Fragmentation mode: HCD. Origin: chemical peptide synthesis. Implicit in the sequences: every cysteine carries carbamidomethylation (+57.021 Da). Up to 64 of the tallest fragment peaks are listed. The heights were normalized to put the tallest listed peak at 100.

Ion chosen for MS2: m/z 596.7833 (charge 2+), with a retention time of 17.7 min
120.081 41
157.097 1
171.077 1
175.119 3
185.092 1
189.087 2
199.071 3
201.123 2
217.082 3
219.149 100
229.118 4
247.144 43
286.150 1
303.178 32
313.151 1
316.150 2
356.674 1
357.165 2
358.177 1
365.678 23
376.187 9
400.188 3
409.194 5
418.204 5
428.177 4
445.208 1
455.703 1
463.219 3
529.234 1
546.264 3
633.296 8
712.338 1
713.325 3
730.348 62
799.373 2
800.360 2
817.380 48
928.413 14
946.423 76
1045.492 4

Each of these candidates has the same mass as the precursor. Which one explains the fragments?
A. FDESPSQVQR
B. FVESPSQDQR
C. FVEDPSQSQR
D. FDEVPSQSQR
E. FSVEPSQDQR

Pick B, FVESPSQDQR.

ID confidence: 0.99
Peak identities:
120.081,imm(F)
157.097,int SP-CO
175.119,y1+
185.092,int SP
189.087,int ES-CO
199.071,int ES-H2O
201.123,int VE-CO
217.082,int ES
219.149,a2+
229.118,int VE
247.144,b2+
286.150,y2-NH3+
303.178,y2+
313.151,int PSQ
316.150,int VES
356.674,y6-H2O++
357.165,y6-NH3++
358.177,b3-H2O+
365.678,y6++
376.187,b3+
409.194,y7++
418.204,y3+
428.177,int PSQD
445.208,b4-H2O+
463.219,b4+
529.234,y4-NH3+
546.264,y4+
633.296,y5+
712.338,y6-H2O+
713.325,y6-NH3+
730.348,y6+
799.373,y7-H2O+
800.360,y7-NH3+
817.380,y7+
928.413,y8-H2O+
946.423,y8+
1045.492,y9+